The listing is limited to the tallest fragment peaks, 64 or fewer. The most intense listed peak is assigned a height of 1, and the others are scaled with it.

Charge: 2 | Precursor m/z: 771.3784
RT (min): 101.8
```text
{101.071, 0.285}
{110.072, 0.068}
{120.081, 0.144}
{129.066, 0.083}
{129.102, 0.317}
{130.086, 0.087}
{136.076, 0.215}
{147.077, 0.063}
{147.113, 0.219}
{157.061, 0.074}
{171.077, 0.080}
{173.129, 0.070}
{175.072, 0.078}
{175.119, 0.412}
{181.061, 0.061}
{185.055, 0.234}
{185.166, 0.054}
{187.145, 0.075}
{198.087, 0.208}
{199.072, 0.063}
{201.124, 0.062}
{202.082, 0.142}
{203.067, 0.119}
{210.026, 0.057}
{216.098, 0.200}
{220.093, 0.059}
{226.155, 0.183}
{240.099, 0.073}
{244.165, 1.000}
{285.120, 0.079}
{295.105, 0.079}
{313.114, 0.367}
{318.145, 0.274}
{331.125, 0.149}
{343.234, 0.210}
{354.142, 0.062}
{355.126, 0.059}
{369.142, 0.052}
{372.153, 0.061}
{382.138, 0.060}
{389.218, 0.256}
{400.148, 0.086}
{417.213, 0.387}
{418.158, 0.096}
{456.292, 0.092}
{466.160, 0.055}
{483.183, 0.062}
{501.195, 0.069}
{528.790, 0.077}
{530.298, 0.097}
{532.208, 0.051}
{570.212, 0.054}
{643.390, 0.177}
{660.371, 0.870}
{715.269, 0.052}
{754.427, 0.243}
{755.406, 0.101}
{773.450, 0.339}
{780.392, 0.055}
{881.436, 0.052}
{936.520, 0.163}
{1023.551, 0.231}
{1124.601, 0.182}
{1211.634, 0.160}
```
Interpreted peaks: y1 +K = 147.113; y2 +P = 244.165; y3 +V = 343.234; y6 +PGY = 660.371; y7 +L = 773.450; y8 +Y = 936.520; y9 +S = 1023.551; y10 +T = 1124.601; y11 +S = 1211.634; b2 +N[+0.9840]S = 203.067; b3 +Q = 331.125; b4 +S = 418.158; y1-H2O = 129.102; y1-NH3 = 130.086; y2-H2O = 226.155; b2-H2O = 185.055; b3-H2O = 313.114; b4-H2O = 400.148; b5-H2O = 501.195; a2 = 175.072; int. SQ-H2O = 198.087; int. SQ = 216.098; int. PGY = 318.145; int. PGYV = 417.213; immonium Q = 101.071; immonium Y = 136.076
Suggested sequence: N[+0.9840]SQSTSYLPGYVPK (85%); or NSQ[+0.9840]STSYLPGYVPK (10%)
Mods: deamidation on N1 | Chemical formula: C69H104N16O24 | Precursor error: +0.8 ppm | Precursor neutral mass: 1540.742 Da

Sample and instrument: The sample is from Homo sapiens. Sample conditions: strain: primary erythroid progenitor (CFU-E) cells; material: whole cell lysate; clinical group: healthy donor; treatment: unstimulated, growth factor deprived; method: label-free LC-MS/MS, Q Exactive. The experiment used HCD for fragmentation.